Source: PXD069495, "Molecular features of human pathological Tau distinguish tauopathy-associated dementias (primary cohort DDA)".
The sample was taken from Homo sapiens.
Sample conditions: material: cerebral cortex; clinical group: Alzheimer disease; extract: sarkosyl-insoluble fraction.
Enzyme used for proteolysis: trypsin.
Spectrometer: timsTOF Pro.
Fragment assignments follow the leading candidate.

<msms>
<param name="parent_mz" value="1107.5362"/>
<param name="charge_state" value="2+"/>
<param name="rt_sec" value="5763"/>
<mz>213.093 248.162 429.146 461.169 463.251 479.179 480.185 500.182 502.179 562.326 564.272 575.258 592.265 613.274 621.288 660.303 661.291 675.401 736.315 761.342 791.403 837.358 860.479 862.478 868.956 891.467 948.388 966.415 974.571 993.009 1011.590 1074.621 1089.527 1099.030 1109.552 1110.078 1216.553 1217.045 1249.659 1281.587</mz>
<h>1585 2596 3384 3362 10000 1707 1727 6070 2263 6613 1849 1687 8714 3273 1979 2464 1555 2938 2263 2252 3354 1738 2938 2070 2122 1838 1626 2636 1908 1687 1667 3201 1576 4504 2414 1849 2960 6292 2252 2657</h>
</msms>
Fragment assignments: 248.162 is y2; 463.251 is y4; 562.326 is y5; 675.401 is y6; 860.479 is y8; 1074.621 is y10; 479.179 is b4; 592.265 is b5; 736.315 is b7; 837.358 is b8; 966.415 is b9; 461.169 is b4-H2O; 948.388 is b9-H2O; 564.272 is a5; 1099.030 is parent-NH3++
Call: N[Deamidated]DTFLGSTEC[Propionamide]TLGQIVSQTK (0.98)
PTMs: deamidation on N1 and propionamide on C10
Calculated mass: 2213.0522 Da
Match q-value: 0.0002
Protein: Copine-6 (CPNE6, O95741)
Protein positions: 103-122
Species: Homo sapiens